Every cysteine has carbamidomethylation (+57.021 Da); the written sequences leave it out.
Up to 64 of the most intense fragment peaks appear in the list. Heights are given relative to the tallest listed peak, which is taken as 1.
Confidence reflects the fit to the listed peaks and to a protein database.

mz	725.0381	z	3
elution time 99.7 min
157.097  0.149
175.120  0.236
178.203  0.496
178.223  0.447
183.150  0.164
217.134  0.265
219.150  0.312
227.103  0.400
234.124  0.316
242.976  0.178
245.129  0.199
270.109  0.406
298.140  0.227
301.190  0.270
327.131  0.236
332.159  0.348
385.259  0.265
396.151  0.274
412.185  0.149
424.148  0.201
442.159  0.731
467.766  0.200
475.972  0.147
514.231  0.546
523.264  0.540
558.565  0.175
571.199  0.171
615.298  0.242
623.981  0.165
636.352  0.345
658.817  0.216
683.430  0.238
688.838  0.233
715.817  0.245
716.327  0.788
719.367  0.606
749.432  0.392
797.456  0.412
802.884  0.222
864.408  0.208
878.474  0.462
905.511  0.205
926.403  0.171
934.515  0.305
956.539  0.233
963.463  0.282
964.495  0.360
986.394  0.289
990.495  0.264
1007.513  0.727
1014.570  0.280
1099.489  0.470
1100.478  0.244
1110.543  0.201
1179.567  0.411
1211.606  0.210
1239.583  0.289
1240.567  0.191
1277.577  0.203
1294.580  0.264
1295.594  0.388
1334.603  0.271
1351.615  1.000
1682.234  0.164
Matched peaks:
  719.367 precursor-NH3 3+
  797.456 y7
  934.515 y8
  1239.583 b10
  963.463 b8
  385.259 y3
  683.430 y6
  175.120 y1
  688.838 b11 2+
  864.408 b7
  1110.543 b9
  467.766 y8 2+
Candidate: TIRDAFCVFEHNQGLPLR [strong, 90%]
Formula: C96H149N29O27S
Explained intensity: 17%
Cleavages seen: 8 of 17
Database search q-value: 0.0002
Observed mass: 2172.092 Da
Order not shown by the fragments: T1-C7, Q13-L15, P16-L17

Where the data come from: Sample source (organism): Macaca mulatta. Aged female rhesus monkeys received a cortical injury to the hand area of primary motor cortex and were given intravenous vehicle (PBS) or mesenchymal stromal cell-derived extracellular vesicles; brain tissue, CSF and plasma proteomes were profiled over time. These runs are depleted plasma collected 14 days after injury, before the second infusion, from six monkeys. Sample conditions: material: depleted plasma; health: cortical injury of primary motor cortex; time: 14 days after injury (before second infusion). The protease here was trypsin. Spectra were acquired by HCD fragmentation; the instrument was Orbitrap Fusion Lumos.